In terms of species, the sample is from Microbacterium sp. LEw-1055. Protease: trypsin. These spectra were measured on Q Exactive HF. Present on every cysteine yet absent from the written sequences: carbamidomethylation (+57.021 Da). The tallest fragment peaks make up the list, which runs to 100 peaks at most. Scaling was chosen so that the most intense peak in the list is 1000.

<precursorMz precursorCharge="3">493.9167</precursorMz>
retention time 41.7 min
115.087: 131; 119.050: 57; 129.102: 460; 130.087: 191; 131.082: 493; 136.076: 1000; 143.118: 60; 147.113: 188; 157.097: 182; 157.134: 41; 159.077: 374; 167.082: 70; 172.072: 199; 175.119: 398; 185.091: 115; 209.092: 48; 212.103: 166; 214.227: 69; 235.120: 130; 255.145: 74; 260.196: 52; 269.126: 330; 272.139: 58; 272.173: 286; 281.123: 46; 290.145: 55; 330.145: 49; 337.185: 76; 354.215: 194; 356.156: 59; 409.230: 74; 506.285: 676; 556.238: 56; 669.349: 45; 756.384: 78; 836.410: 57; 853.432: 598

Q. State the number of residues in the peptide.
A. 14 residues long.

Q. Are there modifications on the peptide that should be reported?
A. No.

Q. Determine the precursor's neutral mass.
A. A neutral mass of 1478.728 Da follows from (m/z − 1.00728) × 3.

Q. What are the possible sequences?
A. SASPNGIPSYPHPR [99%]

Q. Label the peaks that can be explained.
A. 175.119 is y1, 272.173 is y2, 409.230 is y3, 506.285 is y4, 669.349 is y5, 756.384 is y6, 853.432 is y7, 159.077 is b2, 255.145 is y2-NH3, 836.410 is y7-NH3, 131.082 is a2, 157.097 is int(SP-CO), 167.082 is int(SP-H2O), 172.072 is int(NG), 185.091 is int(SP), 212.103 is int(PN), 235.120 is int(PH), 269.126 is int(PNG), 356.156 is int(SPNG), 136.076 is immonium Y

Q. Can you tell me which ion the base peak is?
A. Peak at m/z 136.076, assigned immonium Y: the immonium ion of tyrosine.